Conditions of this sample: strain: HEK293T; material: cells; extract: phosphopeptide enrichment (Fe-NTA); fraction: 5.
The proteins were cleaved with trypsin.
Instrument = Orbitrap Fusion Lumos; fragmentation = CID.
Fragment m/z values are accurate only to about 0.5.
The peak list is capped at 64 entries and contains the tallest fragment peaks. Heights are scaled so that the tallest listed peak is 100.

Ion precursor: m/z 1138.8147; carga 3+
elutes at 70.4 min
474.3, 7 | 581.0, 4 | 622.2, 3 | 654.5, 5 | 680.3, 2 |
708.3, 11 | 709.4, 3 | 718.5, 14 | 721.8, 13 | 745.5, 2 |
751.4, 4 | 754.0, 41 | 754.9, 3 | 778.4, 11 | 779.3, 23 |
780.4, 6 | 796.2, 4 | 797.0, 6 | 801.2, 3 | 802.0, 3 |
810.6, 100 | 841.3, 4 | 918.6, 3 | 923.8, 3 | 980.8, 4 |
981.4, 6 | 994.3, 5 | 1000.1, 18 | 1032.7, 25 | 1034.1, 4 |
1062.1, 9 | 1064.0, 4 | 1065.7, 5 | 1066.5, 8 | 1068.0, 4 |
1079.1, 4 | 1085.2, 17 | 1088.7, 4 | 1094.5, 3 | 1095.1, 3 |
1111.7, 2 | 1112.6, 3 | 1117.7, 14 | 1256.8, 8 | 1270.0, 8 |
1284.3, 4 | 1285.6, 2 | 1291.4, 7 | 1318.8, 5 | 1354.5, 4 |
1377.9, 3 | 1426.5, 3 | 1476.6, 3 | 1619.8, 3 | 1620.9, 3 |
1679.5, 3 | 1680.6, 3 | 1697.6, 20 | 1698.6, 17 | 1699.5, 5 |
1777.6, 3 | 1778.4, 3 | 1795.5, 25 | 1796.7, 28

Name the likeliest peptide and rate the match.
(tmt)-MLPHAPGVQM(ox)QAIPEDAVHEDS(ph)GDEDGED (99%)

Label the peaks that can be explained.
474.3 = b2, 581.0 = b9++, 654.5 = b10++, 708.3 = b4, 709.4 = b4 M+1, 718.5 = b11++, 754.0 = b12++, 779.3 = b5, 780.4 = b5 M+1, 810.6 = b13++, 1000.1 = b26-H3PO4+++ or y9-H2O, 1032.7 = b8 or b26+++, 1062.1 = b28-H3PO4+++, 1066.5 = b18++, 1079.1 = y20-H3PO4++, 1256.8 = b21++, 1270.0 = y23++, 1284.3 = y11, 1285.6 = y12-H3PO4, 1291.4 = b22-H3PO4++, 1318.8 = y24++, 1619.8 = b13, 1620.9 = b13 M+1, 1697.6 = y16-H3PO4, 1777.6 = y16-H2O, 1795.5 = y16, 1796.7 = y16 M+1

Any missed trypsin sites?
Count: 0.

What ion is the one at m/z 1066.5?
That peak, m/z 1066.5, is b18++: the first 18 residues (MLPHAPGVQMQAIPEDAV), charge 2+.

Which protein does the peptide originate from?
Histone deacetylase 2 (HDAC2, Q92769), residues 373 to 401.

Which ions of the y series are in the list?
y11, y16, y23 and y24.